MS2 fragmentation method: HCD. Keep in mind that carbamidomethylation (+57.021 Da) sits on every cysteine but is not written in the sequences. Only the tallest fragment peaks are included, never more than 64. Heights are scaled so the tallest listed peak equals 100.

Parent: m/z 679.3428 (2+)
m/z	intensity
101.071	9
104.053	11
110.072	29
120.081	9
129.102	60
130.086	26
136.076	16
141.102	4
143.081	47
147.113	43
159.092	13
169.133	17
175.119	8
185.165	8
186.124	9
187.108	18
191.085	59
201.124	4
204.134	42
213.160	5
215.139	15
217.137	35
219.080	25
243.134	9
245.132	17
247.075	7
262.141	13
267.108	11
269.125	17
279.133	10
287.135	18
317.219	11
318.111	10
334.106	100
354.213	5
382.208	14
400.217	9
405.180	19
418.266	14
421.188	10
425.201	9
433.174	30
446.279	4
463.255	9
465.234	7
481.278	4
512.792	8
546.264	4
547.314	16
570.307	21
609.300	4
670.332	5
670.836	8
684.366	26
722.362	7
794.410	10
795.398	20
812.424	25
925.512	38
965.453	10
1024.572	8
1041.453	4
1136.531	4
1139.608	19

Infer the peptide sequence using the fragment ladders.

The neutral mass is 1356.671 Da for the 2+ precursor at m/z 679.3428.

y series read C-terminus first; origin at water plus a proton (19.018):
y1 147.113: +128.095 = K
y2 204.134: +57.021 = G
y3 317.219: +113.085 = L/I
y4 418.266: +101.047 = T
y5 547.314: +129.048 = E
y6 684.366: +137.052 = H
y7 812.424: +128.058 = Q
y8 925.512: +113.088 = L/I
y9 1024.572: +99.060 = V
y10 1139.608: +115.036 = D
Remaining mass between the last y ion and MH+: 218.07 = a gap that fits A + M(+15.99), or M + S (order open)

From a start of one proton (1.007), the b ions read from the N-terminal end:
b2 219.080: +218.073 = a gap that fits A + M(+15.99), or M + S (order open)
b3 334.106: +115.026 = D
b4 433.174: +99.068 = V
b5 546.264: +113.090 = L/I
b? 1041.453: +495.189 = unidentified residues
From the last b ion to the whole peptide (MH+ - H2O): 298.21 = unidentified residues

Partial sequence: [218.073 Da]DVLQHETLGK. Leu and Ile weigh the same, so both are written L.

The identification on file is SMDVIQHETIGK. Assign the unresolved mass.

The gap of 218.073 is SM, calculated 218.073.
Whole peptide: calculated 1356.671 Da, measured 1356.671.

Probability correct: 99%
Fragment annotation: 101.071 imm(Q), 104.053 imm(M), 110.072 imm(H), 129.102 y1-H2O, 130.086 y1-NH3, 147.113 y1, 185.165 VI-CO internal, 186.124 y2-H2O, 187.108 y2-NH3, 191.085 a2, 204.134 y2, 213.160 VI internal, 215.139 TI internal, 219.080 b2, 247.075 MD internal, 267.108 HE internal, 317.219 y3, 334.106 b3, 405.180 a4, 418.266 y4, 433.174 b4, 463.255 y8++, 512.792 y9++, 546.264 b5, 547.314 y5, 570.307 y10++, 670.332 parent-H2O++, 670.836 parent-NH3++, 684.366 y6, 794.410 y7-H2O, 795.398 y7-NH3, 812.424 y7, 925.512 y8, 1024.572 y9, 1041.453 b9, 1136.531 b10-H2O, 1139.608 y10